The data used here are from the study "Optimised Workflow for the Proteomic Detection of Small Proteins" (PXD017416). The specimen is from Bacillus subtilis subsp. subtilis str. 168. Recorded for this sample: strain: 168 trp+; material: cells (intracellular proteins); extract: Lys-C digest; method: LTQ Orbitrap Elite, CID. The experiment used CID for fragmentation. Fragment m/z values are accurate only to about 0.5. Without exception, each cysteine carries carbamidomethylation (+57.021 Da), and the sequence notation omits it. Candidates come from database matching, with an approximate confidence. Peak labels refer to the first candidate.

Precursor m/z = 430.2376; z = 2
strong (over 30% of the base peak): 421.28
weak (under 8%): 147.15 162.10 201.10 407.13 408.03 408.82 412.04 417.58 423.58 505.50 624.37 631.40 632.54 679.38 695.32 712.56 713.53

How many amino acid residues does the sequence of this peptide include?
The peptide is 7 residues long.

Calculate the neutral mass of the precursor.
From (m/z − 1.00728) × 2 we get 858.461 Da.

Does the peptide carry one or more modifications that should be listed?
No, none to report.

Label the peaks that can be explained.
631.40: y5; 695.32: b6-H2O; 421.28: prec-H2O^2; 632.54: y5+i

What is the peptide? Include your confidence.
1. EVSHFIK (90%)